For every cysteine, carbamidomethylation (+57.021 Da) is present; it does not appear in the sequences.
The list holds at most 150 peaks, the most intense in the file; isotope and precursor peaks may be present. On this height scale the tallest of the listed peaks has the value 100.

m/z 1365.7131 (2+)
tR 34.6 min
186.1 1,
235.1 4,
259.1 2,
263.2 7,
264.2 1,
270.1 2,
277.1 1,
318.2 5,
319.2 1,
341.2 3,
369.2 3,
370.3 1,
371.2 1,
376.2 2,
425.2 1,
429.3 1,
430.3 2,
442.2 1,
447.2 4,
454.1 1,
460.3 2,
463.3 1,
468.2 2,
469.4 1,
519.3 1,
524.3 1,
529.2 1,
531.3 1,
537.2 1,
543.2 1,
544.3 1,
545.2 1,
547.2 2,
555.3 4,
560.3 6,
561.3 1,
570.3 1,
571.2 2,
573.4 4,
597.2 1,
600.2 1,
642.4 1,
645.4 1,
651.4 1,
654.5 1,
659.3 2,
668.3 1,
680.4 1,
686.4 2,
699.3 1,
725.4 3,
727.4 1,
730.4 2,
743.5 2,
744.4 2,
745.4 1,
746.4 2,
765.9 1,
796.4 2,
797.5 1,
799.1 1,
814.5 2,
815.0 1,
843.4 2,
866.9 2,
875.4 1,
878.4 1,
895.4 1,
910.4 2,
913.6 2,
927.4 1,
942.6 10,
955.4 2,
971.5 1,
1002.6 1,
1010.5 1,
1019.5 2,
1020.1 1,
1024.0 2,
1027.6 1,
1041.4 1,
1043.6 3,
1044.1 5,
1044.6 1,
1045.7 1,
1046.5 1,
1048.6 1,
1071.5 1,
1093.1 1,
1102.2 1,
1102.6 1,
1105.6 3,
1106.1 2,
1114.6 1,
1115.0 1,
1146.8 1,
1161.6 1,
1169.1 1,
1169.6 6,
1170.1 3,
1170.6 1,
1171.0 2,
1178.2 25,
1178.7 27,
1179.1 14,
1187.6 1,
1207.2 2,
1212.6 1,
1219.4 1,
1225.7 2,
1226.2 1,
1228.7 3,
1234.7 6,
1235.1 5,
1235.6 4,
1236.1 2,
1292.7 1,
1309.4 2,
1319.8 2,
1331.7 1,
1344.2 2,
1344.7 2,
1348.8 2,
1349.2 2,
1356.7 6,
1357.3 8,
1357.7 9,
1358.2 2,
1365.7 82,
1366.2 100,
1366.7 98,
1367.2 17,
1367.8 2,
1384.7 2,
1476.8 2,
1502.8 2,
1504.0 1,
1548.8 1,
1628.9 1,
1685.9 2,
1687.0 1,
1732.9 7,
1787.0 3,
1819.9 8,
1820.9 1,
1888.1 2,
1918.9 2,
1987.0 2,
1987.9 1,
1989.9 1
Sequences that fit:
- YVIPGDVVTTGPFRPEQNTVLEGNK (0.99)
PTMs: none; Mass error: +3.4 ppm; Precursor neutral mass: 2729.412 Da; Order not fixed by the main ion series: Y1-V2, P4-D6, P12-F13, P15-E16, Q17-T19, G23-K25
Annotated peaks: y3 (318.2), y4 (447.2), y5 (560.3), y6 (659.3), y9 (1002.6), y11 (1228.7), y12 (1384.7), y14 (1628.9), y15 (1685.9), y16 (1787.0), y17 (1888.1), y18 (1987.0), y19++ (1043.6), y22++ (1178.2), y23++ (1234.7), b2 (263.2), b3 (376.2), b6 (645.4), b7 (744.4), b11 (1102.6), b14 (1502.8), y4-NH3 (430.3), y6-NH3 (642.4), y10-NH3 (1114.6), b10-H2O (1027.6), a2 (235.1), p-H2O++ (1356.7), y5 M+1 (561.3), b7 M+1 (745.4), b14 M+1 (1504.0), y15 M+1 (1687.0), y18 M+1 (1987.9)

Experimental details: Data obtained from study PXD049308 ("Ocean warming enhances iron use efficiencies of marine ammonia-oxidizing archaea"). Sample species: Nitrosopumilus maritimus SCM1. The sample was digested using trypsin. Tandem mass spectra were obtained on Orbitrap Fusion. Expect fragment mass errors of up to 0.5 m/z.